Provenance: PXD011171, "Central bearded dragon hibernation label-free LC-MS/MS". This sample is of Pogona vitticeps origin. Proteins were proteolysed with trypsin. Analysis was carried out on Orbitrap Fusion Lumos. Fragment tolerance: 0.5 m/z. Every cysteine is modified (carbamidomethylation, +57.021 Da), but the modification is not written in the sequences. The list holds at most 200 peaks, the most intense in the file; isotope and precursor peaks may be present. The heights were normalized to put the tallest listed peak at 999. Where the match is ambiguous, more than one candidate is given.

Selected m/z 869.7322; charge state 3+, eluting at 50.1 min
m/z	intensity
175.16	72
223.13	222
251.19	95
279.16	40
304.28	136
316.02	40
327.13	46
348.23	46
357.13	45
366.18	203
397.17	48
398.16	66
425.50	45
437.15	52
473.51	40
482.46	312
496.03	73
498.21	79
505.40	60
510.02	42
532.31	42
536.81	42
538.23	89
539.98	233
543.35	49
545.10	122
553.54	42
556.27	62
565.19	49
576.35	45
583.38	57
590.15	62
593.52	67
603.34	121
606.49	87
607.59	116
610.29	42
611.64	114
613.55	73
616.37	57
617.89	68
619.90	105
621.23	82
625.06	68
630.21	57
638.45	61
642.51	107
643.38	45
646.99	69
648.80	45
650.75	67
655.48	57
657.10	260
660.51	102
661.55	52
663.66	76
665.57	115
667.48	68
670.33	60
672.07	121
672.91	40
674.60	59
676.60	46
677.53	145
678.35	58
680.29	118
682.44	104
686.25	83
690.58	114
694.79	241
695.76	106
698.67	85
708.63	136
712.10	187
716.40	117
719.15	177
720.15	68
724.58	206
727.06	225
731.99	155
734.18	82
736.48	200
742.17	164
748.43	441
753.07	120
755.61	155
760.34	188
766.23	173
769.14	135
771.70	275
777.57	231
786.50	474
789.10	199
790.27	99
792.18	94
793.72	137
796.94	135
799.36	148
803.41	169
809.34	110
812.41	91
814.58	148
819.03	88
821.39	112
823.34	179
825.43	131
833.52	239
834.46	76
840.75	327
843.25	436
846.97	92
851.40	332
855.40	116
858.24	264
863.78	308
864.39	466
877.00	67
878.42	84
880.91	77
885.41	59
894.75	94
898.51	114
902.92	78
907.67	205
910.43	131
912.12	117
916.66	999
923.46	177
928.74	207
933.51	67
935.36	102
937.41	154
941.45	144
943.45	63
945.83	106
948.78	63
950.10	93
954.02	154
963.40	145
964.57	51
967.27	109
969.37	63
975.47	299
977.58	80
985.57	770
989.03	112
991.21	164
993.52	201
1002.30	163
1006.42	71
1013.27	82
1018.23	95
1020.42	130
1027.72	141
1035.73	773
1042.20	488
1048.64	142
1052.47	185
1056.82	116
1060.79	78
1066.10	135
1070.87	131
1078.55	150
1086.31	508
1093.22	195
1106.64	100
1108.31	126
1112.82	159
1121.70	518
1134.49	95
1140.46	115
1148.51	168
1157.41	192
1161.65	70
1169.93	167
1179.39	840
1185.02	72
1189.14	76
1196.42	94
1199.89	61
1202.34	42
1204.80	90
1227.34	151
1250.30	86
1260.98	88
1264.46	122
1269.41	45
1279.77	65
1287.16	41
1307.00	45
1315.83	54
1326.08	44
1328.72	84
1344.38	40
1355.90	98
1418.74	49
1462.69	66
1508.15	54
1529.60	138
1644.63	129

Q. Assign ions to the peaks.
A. 175.16 is y1 +R, 963.40 is y7, 482.46 is y7^2+, 1078.55 is y8 +D, 539.98 is y8^2+, 677.53 is y10^2+ +CD, 843.25 is y13^2+ +ETT, 916.66 is y14^2+ +F, 1035.73 is y16^2+ +TH, 1086.31 is y17^2+ +T, 1121.70 is y18^2+ +A, 1179.39 is y19^2+ +D, 786.50 is y19^3+, 840.75 is y20^3+ +Y, 251.19 is b2 +SY, 366.18 is b3 +D, 437.15 is b4 +A, 538.23 is b5 +T, 923.46 is b8 +THF, 1052.47 is b9 +E, 1529.60 is b13, 1644.63 is b14 +D, 943.45 is b16^2+ +IK, 621.23 is b6-H2O, 223.13 is a2, 863.78 is precursor-H2O^3+, 964.57 is y7 isotope

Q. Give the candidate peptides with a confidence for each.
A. SYDATTHFETTCDDIKDIYRR
Certainty: firm, 99%
Other candidates: none in contention

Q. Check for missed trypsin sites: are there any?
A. No cut occurred after K16 and R20, so the count is 2.